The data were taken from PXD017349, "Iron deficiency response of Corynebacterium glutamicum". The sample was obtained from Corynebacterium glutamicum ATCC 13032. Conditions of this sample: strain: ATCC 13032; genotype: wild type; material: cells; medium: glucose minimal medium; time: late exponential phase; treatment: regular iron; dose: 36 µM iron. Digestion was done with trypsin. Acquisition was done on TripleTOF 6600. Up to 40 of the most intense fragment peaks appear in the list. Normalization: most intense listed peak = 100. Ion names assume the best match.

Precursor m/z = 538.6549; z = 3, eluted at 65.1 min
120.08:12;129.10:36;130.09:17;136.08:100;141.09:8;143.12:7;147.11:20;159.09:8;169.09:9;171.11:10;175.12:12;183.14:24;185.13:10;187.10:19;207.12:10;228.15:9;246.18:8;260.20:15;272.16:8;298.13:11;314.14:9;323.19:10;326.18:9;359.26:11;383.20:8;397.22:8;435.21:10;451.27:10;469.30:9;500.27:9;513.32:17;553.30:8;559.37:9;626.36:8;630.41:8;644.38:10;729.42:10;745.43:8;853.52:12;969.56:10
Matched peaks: y1 +K 147.11 | y2 +V 246.18 | y3 +L 359.26 | y5 +TV 559.37 | y6 +A 630.41 | y7 +D 745.43 | b4 469.30 | y1-NH3 130.09
Candidates, best first:
  LNKLTEGLDATVLVK (0.90)
Modifications: none
Molecular formula: C72H128N18O23
Precursor mass error: +1.8 ppm
Matched intensity: 16%
Backbone bonds with an ion: 7 of 14
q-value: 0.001
Protein match: Cysteine synthase (Cgl2562, Q8NML1)
Protein positions: 17-31
Taxon: Corynebacterium glutamicum
Measured neutral mass: 1612.943 Da
Residues the ladder does not order: L1-L4, T5-L8, T11-V12